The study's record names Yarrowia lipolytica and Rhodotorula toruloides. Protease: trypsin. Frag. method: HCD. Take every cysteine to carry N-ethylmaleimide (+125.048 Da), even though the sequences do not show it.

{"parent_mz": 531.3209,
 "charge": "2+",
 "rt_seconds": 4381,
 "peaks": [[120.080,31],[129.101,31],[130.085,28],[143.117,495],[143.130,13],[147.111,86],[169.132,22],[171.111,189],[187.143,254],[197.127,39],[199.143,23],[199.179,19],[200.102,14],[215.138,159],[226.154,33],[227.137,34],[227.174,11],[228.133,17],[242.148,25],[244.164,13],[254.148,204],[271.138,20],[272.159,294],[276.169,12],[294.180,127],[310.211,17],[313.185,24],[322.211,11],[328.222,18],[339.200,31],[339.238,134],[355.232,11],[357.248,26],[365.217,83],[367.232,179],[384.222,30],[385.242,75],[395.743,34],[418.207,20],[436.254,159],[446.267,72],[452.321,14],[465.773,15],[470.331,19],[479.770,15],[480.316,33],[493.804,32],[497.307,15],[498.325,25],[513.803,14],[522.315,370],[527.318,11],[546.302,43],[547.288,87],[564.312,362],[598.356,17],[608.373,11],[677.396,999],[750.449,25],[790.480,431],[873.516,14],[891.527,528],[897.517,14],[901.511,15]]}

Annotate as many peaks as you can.
677.396	y6
891.527	y8
143.117	a2
790.480	y7
522.315	precursor-H2O^2+
564.312	y5
272.159	b3
187.143	int LT-CO
254.148	b3-H2O
171.111	b2
367.232	b4-H2O
215.138	int LT
436.254	y4
294.180	y2
547.288	y5-NH3
147.111	y1
365.217	y3
385.242	b4
446.267	y8^2+
197.127	int LT-H2O
395.743	y7^2+
480.316	b5-H2O
493.804	y9-H2O^2+
129.101	y1-H2O
339.200	y6^2+
120.080	immonium F
384.222	int IQAA
130.085	y1-NH3
357.248	a4
750.449	b8-H2O
242.148	int IQ
498.325	b5
313.185	int IQA
418.207	int QAAF
271.138	int QAA
199.179	int LI-CO
470.331	a5
328.222	int LTL
310.211	int LTL-H2O
200.102	int QA
873.516	y8-H2O
897.517	b9-H2O
244.164	a3
276.169	y2-H2O
608.373	b6-H2O
355.232	int LIQ
227.174	int LI

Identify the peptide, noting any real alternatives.
GLTLIQAAFK
Estimated confidence: 99%